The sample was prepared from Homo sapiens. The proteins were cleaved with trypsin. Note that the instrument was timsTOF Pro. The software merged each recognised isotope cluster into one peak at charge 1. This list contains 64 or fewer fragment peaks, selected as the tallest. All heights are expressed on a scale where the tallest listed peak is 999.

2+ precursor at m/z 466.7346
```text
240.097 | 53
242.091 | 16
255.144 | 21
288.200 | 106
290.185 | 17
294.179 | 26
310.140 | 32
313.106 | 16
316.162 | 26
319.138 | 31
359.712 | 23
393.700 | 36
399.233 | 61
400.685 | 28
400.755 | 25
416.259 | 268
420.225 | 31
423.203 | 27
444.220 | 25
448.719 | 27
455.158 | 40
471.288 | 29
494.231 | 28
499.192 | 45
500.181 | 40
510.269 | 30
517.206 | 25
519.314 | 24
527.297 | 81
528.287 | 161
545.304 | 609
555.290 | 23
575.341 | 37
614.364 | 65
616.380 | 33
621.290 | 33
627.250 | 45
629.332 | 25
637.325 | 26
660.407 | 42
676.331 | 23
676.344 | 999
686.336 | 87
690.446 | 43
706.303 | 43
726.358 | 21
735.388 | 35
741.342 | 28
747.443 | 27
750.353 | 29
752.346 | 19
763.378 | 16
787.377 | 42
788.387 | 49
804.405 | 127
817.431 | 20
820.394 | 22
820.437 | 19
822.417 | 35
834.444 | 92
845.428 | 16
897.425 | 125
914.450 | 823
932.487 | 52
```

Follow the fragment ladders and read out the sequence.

The precursor, m/z 466.7346 with charge state 2+, has neutral mass 931.455 Da.

The y-ion series, read from the C-terminus, with a start of 19.018 (water plus a proton):
y2 288.200: +269.182 = a gap that may be L/I + R (this step gives no order)
y3 416.259: +128.059 = Q
y4 545.304: +129.045 = E
y5 676.344: +131.040 = M
y6 804.405: +128.061 = Q
MH+ minus the last y ion: 128.06 = Q

From these steps alone: QQMEQ(269.182 Da).

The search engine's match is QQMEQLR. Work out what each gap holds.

269.182 = LR (calculated 269.185)
The peptide's calculated mass is 931.455 Da.

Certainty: high, 99%
Identified fragments:
| m/z | ion |
|---|---|
| 288.20 | y2+ |
| 416.26 | y3+ |
| 545.30 | y4+ |
| 676.34 | y5+ |
| 804.41 | y6+ |
| 517.21 | b4+ |
| 399.23 | y3-NH3+ |
| 527.30 | y4-H2O+ |
| 787.38 | y6-NH3+ |
| 393.70 | y6-H2O++ |
| 240.10 | b2-NH3+ |
| 499.19 | b4-H2O+ |
| 500.18 | b4-NH3+ |
| 627.25 | b5-H2O+ |